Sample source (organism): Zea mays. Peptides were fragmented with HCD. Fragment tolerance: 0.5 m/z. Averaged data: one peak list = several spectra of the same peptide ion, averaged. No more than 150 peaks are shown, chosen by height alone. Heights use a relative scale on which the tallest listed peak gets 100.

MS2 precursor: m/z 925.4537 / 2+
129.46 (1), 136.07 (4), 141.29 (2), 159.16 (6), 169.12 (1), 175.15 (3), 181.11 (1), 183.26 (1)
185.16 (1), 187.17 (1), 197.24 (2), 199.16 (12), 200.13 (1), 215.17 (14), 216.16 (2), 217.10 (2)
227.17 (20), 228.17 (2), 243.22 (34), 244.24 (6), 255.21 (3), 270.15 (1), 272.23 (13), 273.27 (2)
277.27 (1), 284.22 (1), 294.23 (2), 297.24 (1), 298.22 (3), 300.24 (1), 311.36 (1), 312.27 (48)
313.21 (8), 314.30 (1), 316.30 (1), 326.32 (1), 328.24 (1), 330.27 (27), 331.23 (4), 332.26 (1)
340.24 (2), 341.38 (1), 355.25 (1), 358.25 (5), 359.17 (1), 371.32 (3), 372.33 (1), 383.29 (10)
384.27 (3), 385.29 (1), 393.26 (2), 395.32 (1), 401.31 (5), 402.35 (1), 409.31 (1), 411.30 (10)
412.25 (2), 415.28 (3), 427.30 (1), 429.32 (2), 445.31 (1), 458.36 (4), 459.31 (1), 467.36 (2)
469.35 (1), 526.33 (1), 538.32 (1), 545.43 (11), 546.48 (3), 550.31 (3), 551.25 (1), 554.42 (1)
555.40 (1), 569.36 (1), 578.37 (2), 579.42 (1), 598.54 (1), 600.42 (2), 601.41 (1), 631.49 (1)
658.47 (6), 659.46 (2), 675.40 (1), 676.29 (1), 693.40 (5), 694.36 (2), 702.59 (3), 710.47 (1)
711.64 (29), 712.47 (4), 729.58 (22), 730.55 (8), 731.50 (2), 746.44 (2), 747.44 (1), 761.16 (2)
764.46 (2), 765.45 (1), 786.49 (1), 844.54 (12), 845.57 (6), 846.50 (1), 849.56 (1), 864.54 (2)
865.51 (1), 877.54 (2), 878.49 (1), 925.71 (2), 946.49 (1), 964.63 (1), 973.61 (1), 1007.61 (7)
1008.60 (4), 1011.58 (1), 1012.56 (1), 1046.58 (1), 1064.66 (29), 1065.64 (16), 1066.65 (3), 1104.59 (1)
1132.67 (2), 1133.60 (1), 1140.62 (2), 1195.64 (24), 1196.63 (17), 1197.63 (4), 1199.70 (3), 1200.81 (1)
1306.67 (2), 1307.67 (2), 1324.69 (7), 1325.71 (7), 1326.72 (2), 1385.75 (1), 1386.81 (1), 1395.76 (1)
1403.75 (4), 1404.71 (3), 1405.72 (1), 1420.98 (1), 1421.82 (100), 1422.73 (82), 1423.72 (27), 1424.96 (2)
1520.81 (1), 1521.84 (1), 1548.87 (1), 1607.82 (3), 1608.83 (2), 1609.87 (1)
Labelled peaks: imm(Y) = 136.07, y_1 = 175.15, a_2 = 215.17, b_2 = 243.22, y_2-NH3 = 255.21, y_2 = 272.23, b_3-H2O = 312.27, b_3 = 330.27, y_3 = 371.32, y_3+i = 372.33, a_4 = 401.31, b_4-H2O = 411.30, b_4-H2O+i = 412.25, y_4 = 458.36, y_4+i = 459.31, y_5 = 545.43, y_5+i = 546.48, y_6 = 658.47, y_6+i = 659.46, y_13^2 = 711.64, y_7 = 729.58, y_7+i = 730.55, y_14^2 = 761.16, y_8 = 844.54, y_8+i = 845.57, y_9 = 1007.61, y_9+i = 1008.60, y_10 = 1064.66, y_10+i = 1065.64, y_11 = 1195.64, y_11+i = 1196.63, y_12 = 1324.69, y_12+i = 1325.71, y_13-H2O = 1403.75, y_13 = 1421.82, y_13+i = 1422.73, y_15 = 1607.82, y_15+i = 1608.83
Candidate peptides:
1. LESVPEMGYDALSSVPR [confident, 99%]
Mods: none; Calculated mass: 1848.8928 Da; Matched intensity: 69%; Bond coverage: 15 of 16; Order taken from the database: L1-E2